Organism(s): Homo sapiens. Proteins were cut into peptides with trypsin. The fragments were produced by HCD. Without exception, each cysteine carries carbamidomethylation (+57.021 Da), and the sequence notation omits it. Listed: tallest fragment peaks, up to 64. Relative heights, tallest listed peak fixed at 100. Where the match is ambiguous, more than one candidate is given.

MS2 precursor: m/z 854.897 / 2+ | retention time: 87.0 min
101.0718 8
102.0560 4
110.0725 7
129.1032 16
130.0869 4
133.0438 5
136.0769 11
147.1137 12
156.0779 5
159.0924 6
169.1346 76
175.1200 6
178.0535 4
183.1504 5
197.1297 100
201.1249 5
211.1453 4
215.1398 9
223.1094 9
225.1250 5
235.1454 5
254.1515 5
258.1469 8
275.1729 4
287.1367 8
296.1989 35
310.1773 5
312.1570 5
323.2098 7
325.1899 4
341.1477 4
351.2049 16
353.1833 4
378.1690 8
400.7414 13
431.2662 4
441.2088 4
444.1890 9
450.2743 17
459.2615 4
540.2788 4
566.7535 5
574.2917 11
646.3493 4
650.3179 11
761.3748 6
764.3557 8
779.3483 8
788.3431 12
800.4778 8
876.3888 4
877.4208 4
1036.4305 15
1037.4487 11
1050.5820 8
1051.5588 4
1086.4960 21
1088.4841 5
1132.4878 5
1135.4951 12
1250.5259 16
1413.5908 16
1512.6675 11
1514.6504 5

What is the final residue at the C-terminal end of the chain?
Lysine, K.

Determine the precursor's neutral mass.
In daltons, 1707.779, from (m/z − 1.00728) × 2.

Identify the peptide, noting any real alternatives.
PVVYDVCDDQ[Deamidated]EIQK
P(correct): 90%
Alternatives: PVVYDVCDDQEIQ[Deamidated]K (10%)
These differ only in where the modification sits.

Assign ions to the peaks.
Imm-Q 101.0718; Imm-E 102.0560; y1-H2O 129.1032; y1-NH3 130.0869; Imm-C(cam) 133.0438; Imm-Y 136.0769; y1 147.1137; a2 169.1346; b2 197.1297; y2-NH3 258.1469; y2 275.1729; b3 296.1989; internal-VYD 378.1690; a4 431.2662; b4 459.2615; b5 574.2917; y5 646.3493; y6 761.3748; y7 876.3888; y8 1036.4305; y9 1135.4951; y10 1250.5259; y11 1413.5908; y12 1512.6675

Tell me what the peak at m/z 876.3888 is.
m/z: 876.3888 | Ion: y7 | Description: the last 7 residues (DDQEIQK), charge 1+

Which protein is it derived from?
Nesprin-2 (SYNE2, Q8WXH0), residues 6048 to 6061.